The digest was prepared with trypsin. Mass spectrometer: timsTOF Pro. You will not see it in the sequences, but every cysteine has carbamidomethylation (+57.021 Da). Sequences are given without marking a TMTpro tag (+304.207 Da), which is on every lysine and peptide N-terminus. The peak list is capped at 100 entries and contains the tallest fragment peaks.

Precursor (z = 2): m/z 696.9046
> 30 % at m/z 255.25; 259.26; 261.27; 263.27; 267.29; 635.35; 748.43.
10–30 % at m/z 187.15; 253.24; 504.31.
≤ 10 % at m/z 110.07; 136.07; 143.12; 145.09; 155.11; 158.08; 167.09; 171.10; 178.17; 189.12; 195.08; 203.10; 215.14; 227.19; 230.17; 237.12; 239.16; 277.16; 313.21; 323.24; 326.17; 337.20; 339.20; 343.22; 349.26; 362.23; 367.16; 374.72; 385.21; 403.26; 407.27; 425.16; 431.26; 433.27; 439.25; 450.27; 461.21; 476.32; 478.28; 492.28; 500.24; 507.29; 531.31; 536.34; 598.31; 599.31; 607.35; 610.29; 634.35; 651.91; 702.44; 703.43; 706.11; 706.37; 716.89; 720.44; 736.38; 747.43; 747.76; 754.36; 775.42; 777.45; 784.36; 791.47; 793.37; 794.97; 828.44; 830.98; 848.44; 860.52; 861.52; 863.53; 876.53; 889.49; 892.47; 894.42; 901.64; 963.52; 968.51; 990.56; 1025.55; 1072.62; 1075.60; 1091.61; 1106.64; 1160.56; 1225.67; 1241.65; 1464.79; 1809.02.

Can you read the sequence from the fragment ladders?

The precursor appears at m/z 696.9046 with charge 2+; its neutral mass is 1391.795 Da.

From a start of one proton (1.007), the b ions read from the N-terminal end:
b1 362.23: +361.22 = G with the terminal +304.21
b2 433.27: +71.04 = A
b3 504.31: +71.04 = A
b4 635.35: +131.04 = M
b5 748.43: +113.08 = L/I
b6 861.52: +113.09 = L/I
b7 990.56: +129.04 = E
b8 1091.61: +101.05 = T
MH+ less water exceeds the last b ion by 283.18, corresponding to residues not identified by this step

From these steps alone: GAAMLLET[gap 283.18]. Any L could be I.

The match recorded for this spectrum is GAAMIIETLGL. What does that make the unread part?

- LGL: calculated 283.190, observed 283.18
The whole peptide comes to 1391.802 Da, against 1391.795 measured.

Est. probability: 99%
Fragment ions: 362.23 (b1), 403.26 (y4), 433.27 (b2), 476.32 (a3), 504.31 (b3), 635.35 (b4), 720.44 (a5), 748.43 (b5), 861.52 (b6), 889.49 (y8), 990.56 (b7), 1091.61 (b8)